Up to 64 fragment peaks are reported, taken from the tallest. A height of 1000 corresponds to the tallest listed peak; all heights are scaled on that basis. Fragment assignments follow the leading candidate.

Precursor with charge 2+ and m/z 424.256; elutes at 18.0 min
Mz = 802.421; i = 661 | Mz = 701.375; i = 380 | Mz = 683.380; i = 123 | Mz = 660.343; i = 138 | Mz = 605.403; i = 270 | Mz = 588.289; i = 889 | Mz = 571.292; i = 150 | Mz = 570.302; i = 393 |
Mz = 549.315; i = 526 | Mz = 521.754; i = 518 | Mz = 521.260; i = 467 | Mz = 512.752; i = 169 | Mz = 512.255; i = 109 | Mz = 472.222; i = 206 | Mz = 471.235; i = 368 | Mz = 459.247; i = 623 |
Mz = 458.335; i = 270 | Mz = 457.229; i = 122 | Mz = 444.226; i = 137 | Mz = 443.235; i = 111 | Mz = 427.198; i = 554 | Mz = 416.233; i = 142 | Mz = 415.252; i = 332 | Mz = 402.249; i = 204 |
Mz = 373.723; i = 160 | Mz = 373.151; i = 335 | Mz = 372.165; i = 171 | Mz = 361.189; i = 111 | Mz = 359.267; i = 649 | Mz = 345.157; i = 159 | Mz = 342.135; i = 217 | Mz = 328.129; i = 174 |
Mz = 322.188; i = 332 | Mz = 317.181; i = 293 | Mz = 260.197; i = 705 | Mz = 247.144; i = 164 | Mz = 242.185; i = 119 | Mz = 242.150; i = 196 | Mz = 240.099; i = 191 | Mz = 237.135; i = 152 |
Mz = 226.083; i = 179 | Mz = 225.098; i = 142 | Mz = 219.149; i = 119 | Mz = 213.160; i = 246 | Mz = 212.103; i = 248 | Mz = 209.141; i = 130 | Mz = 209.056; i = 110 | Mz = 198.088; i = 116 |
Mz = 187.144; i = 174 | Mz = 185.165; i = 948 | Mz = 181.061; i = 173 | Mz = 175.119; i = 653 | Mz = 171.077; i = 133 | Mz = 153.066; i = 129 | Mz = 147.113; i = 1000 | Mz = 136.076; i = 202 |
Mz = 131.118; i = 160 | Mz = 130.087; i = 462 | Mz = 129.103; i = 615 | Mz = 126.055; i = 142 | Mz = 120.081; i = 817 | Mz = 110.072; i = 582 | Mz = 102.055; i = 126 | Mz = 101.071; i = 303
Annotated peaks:
m/z 147.113: y1
m/z 260.197: y2
m/z 359.267: y3
m/z 458.335: y4
m/z 605.403: y5
m/z 129.103: y1-H2O
m/z 130.087: y1-NH3
m/z 242.185: y2-H2O
m/z 225.098: b2-H2O
m/z 226.083: b2-NH3
m/z 372.165: b3-H2O
m/z 373.151: b3-NH3
m/z 471.235: b4-H2O
m/z 472.222: b4-NH3
m/z 570.302: b5-H2O
m/z 571.292: b5-NH3
m/z 101.071: a1
m/z 415.252: precursor-H2O++
m/z 361.189: int NFV
m/z 120.081: immonium F
Shortlist:
1. QNFVVLK | 99%
Molecular formula: C40H66N10O10; Theoretical neutral mass: 846.4963 Da; Intensity explained: 38%; Species: Vibrio cholerae; Residues the ladder does not order: Q1-N2
Probable co-eluting peptide: VLQETIEHFR [z=3] - y1 175.119, b2 213.160, y2 322.188, y3 459.247, y4 588.289, y5 701.375, y6 802.421

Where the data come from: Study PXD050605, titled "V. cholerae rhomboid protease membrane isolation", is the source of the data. The sample was sourced from Vibrio cholerae O1 biovar El Tor str. N16961. Experimental condition: strain: N16961; material: membrane fraction; fraction: gel band 10. Proteins were digested with trypsin. Measured on Orbitrap Fusion Lumos.